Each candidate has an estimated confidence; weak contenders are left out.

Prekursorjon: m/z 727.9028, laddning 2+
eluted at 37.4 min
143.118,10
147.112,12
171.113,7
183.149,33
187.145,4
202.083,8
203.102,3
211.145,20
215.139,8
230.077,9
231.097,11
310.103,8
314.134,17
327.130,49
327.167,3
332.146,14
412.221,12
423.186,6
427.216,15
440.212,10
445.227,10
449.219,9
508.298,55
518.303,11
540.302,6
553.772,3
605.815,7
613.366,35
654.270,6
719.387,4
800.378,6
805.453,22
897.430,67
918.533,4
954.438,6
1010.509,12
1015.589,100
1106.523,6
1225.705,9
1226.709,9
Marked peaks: 147.112 = y1 +K, 518.303 = y5, 805.453 = y8 +STV, 918.533 = y9 +I, 1015.589 = y10 +P, 508.298 = y10(2+), 613.366 = y12(2+) +PL, 230.077 = b2 +ND, 327.130 = b3 +P, 440.212 = b4 +L, 310.103 = b3-17, 423.186 = b4-17, 202.083 = a2, 412.221 = a4, 719.387 = precursor-17(2+), 183.149 = int PL-28, 211.145 = int PL
ID: NDPLPISTVGTRGK
Confidence: 99%
Modified residues: none
Chemical formula: C62H107N19O21
Monoisotopic mass: 1453.7889 Da
Backbone bonds with an ion: 7 of 13
Source protein: Integrator complex subunit 13 (INTS13, Q9NVM9)
Location: 508-521
Organism: Homo sapiens

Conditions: Sampled organism(s): Homo sapiens. Recorded for this sample: method: Q Exactive, LC-MS/MS. The peptides result from digestion with trypsin. Fragmentation mode: HCD.